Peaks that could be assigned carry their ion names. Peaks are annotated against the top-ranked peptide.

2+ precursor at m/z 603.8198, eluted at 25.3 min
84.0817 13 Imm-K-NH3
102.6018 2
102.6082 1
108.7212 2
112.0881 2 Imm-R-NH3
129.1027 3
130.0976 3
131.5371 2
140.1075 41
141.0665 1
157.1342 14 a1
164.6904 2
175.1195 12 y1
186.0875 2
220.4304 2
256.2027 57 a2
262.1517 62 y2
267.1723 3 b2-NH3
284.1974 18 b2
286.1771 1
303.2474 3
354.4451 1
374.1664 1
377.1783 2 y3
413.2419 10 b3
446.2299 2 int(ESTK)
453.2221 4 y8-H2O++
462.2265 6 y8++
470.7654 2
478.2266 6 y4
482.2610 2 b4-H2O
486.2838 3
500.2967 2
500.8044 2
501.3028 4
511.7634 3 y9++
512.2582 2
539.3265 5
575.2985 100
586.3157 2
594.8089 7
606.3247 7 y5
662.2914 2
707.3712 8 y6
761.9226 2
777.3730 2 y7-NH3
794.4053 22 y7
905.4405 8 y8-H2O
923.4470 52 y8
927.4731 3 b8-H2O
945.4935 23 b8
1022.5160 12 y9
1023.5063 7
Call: K[Propionyl]VESTKTDSR
Match confidence: highly likely, 85%
Calculated mass: 1205.6252 Da; Error: -0.1 ppm; Explained intensity: 63%; Bond coverage: 9 of 9; Protein match: Peptidyl-prolyl cis-trans isomerase B (PPIB, P23284); Position in protein: 181-190; Species: Homo sapiens; Precursor neutral mass: 1205.625 Da; Order not fixed by the main ion series: none

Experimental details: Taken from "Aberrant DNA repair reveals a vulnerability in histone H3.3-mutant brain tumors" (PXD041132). The sample originates from Homo sapiens. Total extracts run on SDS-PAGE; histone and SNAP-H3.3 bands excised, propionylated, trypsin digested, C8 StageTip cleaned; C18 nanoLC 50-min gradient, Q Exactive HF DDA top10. Recorded for this sample: strain: U2OS; material: cells (histone gel bands from total extract). Digested with trypsin. Fragmentation by HCD; spectra measured on Q Exactive HF.